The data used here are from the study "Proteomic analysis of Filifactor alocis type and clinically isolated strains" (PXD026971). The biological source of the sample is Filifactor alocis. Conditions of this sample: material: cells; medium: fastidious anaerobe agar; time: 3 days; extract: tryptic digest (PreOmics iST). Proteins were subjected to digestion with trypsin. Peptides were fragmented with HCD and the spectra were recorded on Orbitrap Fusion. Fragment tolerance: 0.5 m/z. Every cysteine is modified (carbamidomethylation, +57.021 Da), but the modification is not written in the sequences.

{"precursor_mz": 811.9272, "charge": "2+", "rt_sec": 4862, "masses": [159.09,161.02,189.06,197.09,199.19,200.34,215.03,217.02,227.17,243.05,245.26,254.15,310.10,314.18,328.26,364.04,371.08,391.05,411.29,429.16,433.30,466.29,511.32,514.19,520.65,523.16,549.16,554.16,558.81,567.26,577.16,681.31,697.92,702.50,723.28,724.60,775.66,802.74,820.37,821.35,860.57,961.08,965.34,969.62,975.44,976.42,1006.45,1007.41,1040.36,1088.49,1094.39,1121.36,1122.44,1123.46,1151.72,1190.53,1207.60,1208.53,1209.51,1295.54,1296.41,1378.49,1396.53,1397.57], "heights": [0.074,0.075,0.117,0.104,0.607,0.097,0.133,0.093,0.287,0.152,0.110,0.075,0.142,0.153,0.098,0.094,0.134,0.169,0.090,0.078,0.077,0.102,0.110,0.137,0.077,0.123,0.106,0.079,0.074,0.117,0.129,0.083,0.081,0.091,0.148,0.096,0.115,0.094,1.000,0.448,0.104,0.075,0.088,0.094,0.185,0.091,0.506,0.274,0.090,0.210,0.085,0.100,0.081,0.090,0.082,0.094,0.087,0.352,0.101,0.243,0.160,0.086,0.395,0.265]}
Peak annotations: 466.29 = y4, 523.16 = y5, 723.28 = y7, 820.37 = y8, 1006.45 = y9, 1121.36 = y10, 1208.53 = y11, 1295.54 = y12, 1396.53 = y13, 227.17 = b2, 328.26 = b3, 1190.53 = y11-H2O, 199.19 = a2, 310.10 = y2 or b3-H2O, 802.74 = p-H2O^2+, 159.09 = imm(W), 821.35 = y8 M+1, 1007.41 = y9 M+1, 1122.44 = y10 M+1, 1209.51 = y11 M+1, 1296.41 = y12 M+1, 1397.57 = y13 M+1
Suggested sequence: LITSSDWPSLGGVYK [99%]
Modifications: none; Elemental formula: C75H115N17O23; Calculated mass: 1621.8352 Da; Mass error: +2.9 ppm; Share of listed intensity explained: 56%; Bonds covered: 9 of 14; Source protein: Nicotinate phosphoribosyltransferase (pncB, D6GR96); Taxon: Filifactor alocis; Neutral mass: 1621.840 Da; Order not shown by the fragments: S9-L10, G12-K15